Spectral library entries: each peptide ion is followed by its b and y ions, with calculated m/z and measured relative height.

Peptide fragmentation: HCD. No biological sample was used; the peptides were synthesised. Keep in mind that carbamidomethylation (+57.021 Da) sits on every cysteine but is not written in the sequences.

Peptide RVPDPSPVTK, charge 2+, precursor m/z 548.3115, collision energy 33
147.113: 15% = y1
248.160: 38% = y2
256.177: 4% = b2
283.158: 1% = b5²⁺
326.674: 3% = b6²⁺
347.229: 1% = y3
375.201: 5% = b7²⁺
420.727: 1% = y8²⁺
424.735: 1% = b8²⁺
444.282: 22% = y4
468.257: 100% = b4
475.259: 3% = b9²⁺
531.314: 3% = y5
565.309: 2% = b5
628.366: 42% = y6
652.341: 41% = b6
743.393: 1% = y7
749.394: 1% = b7
840.446: 4% = y8
848.462: 25% = b8
939.515: 1% = y9
949.510: 9% = b9

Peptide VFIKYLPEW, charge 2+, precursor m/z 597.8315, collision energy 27
205.097: 89% = y1
247.144: 53% = b2
334.140: 5% = y2
360.228: 11% = b3
431.193: 98% = y3
431.265: 6% = b7²⁺
488.323: 8% = b4
544.277: 7% = y4
548.297: 2% = y8²⁺
651.386: 25% = b5
764.471: 100% = b6
835.435: 25% = y6
861.523: 8% = b7
948.519: 75% = y7
990.566: 87% = b8
1095.587: 16% = y8

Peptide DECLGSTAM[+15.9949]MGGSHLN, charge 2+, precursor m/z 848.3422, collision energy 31
133.061: 3% = y1
245.077: 35% = b2
383.204: 24% = y3
405.107: 100% = b3
470.236: 10% = y4
518.192: 5% = b4
527.257: 14% = y5
575.213: 9% = b5
584.279: 37% = y6
646.292: 3% = y13²⁺
662.245: 2% = b6
715.319: 32% = y7
862.355: 20% = y8
933.392: 34% = y9
1034.439: 24% = y10
1121.471: 24% = y11
1178.493: 73% = y12
1291.577: 18% = y13